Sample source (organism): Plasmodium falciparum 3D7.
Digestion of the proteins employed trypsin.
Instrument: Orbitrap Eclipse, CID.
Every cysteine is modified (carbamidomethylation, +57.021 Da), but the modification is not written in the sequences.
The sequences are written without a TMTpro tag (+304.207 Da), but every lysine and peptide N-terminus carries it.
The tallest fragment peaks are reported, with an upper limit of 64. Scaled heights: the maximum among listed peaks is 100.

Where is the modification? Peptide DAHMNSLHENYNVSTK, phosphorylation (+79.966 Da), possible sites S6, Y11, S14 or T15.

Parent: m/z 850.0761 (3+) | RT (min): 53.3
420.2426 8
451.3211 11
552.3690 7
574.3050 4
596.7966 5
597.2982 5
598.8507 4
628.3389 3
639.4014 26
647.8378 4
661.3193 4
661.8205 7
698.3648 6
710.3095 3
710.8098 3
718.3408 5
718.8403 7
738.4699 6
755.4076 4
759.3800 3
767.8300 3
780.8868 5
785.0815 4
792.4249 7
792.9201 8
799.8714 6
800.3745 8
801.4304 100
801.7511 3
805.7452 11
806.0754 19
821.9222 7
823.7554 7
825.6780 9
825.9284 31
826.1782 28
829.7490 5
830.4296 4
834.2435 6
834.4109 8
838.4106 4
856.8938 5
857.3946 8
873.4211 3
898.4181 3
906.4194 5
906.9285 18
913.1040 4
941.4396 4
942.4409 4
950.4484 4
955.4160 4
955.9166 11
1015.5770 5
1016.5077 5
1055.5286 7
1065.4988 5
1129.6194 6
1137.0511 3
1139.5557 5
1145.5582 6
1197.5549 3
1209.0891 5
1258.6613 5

The signal assigned to y9^2+ at 698.3648, y7 at 1129.6194 and y8 at 1258.6613 is compatible with S6 and not with Y11. Take y3 at 639.4014, y4 at 738.4699 and y7 at 1129.6194: this evidence fits S6 and not S14. Supporting ion data: y2 at 552.3690, y3 at 639.4014 and y7 at 1129.6194. Fit: S6, not T15. The modified residue is S6: DAHMNS[+79.9663]LHENYNVSTK.

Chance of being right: 99%
Ions assigned: b1 at 420.2426; y1 at 451.3211; y2 at 552.3690; b8-98^2+ at 596.7966; b8-98^2+ 13C at 597.2982; b3 at 628.3389; y3 at 639.4014; b9-98^2+ at 661.3193; y9^2+ at 698.3648; b9^2+ at 710.3095; b9^2+ 13C at 710.8098; b10-98^2+ at 718.3408; b10-98^2+ 13C at 718.8403; y4 at 738.4699; b4 at 759.3800; b11-98^2+ at 799.8714; b11-98^2+ 13C at 800.3745; y11^2+ at 838.4106; b12-98^2+ at 856.8938; b12-98^2+ 13C at 857.3946; b5 at 873.4211; b6-98 at 942.4409; b13^2+ at 955.4160; y6 at 1015.5770; b7-98 at 1055.5286; y7 at 1129.6194; y8 at 1258.6613